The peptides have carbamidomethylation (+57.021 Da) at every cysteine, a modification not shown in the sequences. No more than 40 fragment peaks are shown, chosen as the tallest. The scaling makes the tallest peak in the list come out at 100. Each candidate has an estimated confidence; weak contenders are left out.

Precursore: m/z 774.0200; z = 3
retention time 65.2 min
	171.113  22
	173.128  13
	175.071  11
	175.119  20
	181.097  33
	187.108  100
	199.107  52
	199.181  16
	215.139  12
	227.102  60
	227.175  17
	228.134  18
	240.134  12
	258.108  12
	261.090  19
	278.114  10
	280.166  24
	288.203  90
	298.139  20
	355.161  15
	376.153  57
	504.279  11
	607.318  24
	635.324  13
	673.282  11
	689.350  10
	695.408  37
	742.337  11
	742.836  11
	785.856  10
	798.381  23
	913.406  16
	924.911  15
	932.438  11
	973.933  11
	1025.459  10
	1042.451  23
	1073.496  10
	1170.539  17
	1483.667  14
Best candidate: SSPTVYNSPTDKEDYMTDLR as its M+1 isotope
Assignment confidence: 80%
Could also be: SSPTVYN(deam)SPTDKEDYMTDLR (prob. 10%)
The 1 Da shift has two readings: isotope or deamidation.
From protein: Transmembrane protein 209 (TMEM209, Q96SK2)
Residues: 221-240
Neutral mass: 2319.038 Da (M+1 peak)
Peak identities (first sequence):
ion	m/z
b2	175.071
y1	175.119
y2	288.203
b4-18	355.161
y4	504.279
y5	635.324
y12(2+)	742.337
y12(2+) M+1	742.836
y13(2+)	785.856
y6	798.381
y7	913.406
y16(2+)	973.933
y8	1042.451
y9	1170.539
y12	1483.667

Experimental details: In terms of species, the sample is from Homo sapiens. Sample conditions: material: cultured cells; fraction: HILIC fraction 14. Proteins were digested with trypsin. Fragmented using HCD.